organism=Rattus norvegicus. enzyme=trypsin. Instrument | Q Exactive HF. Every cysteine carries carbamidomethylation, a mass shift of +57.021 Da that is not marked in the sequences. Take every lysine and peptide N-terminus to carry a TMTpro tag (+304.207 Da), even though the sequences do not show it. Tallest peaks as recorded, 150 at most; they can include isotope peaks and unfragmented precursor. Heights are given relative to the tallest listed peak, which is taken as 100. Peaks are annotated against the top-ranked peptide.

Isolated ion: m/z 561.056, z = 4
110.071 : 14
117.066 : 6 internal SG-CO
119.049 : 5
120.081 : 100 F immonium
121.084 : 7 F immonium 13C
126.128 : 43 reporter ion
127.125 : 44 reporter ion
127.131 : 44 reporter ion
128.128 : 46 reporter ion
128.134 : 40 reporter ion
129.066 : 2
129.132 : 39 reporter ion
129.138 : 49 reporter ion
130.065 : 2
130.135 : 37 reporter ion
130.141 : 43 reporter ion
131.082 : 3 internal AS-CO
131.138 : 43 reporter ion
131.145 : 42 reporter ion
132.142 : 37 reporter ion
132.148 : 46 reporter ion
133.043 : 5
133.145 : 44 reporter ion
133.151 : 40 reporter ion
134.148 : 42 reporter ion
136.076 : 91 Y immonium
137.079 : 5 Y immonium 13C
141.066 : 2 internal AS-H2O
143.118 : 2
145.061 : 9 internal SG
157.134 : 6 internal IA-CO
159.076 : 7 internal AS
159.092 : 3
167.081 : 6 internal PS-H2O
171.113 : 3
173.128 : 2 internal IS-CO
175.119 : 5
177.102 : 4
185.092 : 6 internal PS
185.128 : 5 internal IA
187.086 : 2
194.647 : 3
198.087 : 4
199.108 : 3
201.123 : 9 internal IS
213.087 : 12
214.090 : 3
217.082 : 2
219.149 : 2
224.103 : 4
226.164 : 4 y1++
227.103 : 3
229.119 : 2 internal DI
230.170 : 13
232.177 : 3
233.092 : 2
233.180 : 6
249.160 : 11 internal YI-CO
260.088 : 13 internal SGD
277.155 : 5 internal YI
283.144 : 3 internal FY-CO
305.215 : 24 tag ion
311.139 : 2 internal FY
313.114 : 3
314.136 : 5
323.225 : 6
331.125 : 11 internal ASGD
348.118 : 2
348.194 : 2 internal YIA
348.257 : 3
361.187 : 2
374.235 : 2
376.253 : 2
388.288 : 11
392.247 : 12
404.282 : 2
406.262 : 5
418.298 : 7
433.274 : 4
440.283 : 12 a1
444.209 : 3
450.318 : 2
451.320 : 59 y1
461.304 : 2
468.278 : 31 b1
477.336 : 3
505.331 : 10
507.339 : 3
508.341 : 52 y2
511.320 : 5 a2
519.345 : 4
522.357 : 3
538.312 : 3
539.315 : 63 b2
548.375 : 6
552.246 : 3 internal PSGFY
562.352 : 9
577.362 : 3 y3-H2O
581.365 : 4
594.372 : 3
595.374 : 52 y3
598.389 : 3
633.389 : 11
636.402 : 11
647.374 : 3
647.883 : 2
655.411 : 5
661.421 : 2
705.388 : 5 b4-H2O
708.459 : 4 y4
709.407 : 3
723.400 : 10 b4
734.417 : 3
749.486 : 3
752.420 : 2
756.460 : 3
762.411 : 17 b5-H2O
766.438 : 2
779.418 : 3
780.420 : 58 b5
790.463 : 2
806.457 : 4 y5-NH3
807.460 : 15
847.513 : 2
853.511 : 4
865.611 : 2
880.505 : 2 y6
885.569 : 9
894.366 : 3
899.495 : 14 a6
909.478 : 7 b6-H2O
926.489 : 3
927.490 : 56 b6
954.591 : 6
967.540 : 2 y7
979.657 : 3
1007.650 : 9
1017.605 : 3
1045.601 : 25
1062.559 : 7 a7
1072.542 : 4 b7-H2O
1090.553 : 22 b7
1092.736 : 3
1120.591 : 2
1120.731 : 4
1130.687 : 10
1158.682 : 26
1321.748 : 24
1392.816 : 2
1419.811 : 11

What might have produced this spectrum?
1. YAPSGFYIASGDISGK (99%)

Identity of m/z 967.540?
m/z 967.540, ion y7, the last 7 residues (SGDISGK), charge 1+.

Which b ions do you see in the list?
b1, b2, b4, b5, b6 and b7.

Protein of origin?
WD repeat-containing protein 1 (Wdr1, Q5RKI0), residues 66 to 81.